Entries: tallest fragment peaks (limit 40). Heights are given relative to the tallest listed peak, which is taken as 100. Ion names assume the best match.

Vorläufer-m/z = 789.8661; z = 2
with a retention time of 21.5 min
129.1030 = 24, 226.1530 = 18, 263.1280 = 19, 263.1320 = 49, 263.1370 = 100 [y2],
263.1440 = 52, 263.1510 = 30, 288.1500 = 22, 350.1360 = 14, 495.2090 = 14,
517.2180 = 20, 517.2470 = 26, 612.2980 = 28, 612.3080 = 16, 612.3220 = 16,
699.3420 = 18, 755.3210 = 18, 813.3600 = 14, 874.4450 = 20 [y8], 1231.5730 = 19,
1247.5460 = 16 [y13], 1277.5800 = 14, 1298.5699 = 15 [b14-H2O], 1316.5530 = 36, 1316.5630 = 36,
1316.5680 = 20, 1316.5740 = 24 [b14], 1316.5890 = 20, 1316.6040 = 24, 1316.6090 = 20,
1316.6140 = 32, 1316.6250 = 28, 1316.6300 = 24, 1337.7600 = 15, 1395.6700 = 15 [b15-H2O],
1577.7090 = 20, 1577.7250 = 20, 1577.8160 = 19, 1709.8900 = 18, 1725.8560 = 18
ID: LSMDGGGSPKGDVDPF
Confidence in the match: 0.60

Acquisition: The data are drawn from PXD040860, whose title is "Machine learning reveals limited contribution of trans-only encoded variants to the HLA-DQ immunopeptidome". The sample is from Homo sapiens. Experimental condition: run type: fraction series; strain: IHW09031; material: HLA-homozygous B lymphoblastoid cells; medium: RPMI with 15% fetal bovine serum and sodium pyruvate; extract: HLA-DQ-bound peptides (SPVL3 antibody affinity eluate); fraction: RP-HPLC fraction 21. Data were acquired on peptides that had not been treated with a protease. Data were collected on TripleTOF 5600.